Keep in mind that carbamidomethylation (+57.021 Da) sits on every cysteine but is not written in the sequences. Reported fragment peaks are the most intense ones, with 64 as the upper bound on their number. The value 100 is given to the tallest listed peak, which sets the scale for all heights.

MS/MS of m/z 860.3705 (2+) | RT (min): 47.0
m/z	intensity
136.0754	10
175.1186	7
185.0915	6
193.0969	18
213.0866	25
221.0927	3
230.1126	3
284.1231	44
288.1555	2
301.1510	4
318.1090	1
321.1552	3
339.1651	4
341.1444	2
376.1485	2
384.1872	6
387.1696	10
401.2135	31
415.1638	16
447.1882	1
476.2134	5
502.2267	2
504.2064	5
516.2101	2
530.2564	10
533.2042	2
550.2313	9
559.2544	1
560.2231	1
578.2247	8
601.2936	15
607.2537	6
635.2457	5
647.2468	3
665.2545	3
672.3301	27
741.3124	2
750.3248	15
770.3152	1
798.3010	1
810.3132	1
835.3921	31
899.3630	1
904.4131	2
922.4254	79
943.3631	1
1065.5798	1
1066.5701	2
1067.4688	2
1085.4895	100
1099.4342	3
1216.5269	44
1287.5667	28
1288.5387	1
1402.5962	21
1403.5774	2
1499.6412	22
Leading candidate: GYPDAMYSYAAEPER (very high)
Calculated mass: 1718.7246 Da
Matched intensity: 90%
Bonds covered: 12 of 14
Protein's organism: Sordaria macrospora
Neutral mass: 1718.726 Da
Marked peaks: y9 (1085.4895), y8 (922.4254), y10 (1216.5269), internal-PDA (284.1231), y3 (401.2135), y7 (835.3921), y11 (1287.5667), y6 (672.3301), internal-PD (213.0866), y13 (1499.6412), y12 (1402.5962), a2 (193.0969), b4-H2O (415.1638), y5 (601.2936), y13²⁺ (750.3248), y4 (530.2564), imm(Y) (136.0754), internal-PDAMY (578.2247), y1 (175.1186), y3-NH3 (384.1872), a6 (607.2537), internal-PD-CO (185.0915), a5 (476.2134), b5 (504.2064), b6 (635.2457), b2 (221.0927), internal-PDAMYS (665.2545), y9-H2O (1067.4688), internal-YPD (376.1485), y8-H2O (904.4131), internal-DAM (318.1090), internal-YPDA (447.1882)

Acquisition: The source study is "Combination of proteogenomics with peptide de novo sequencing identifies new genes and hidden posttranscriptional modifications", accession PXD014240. Sample species: Sordaria macrospora. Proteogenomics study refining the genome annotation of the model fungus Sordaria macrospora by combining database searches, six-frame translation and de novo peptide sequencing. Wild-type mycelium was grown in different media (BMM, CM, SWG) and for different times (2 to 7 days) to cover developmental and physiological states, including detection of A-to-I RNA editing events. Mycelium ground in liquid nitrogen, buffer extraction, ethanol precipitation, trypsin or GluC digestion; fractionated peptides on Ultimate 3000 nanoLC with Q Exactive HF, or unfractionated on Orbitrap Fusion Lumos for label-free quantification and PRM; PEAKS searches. Sample conditions: strain: R19027 (wild type); genotype: wild type; genome: PRJNA391581; material: mycelium; time: 7 days; medium: BMM liquid medium; method: trypsin digestion, pH 8. Protein digestion was performed with trypsin.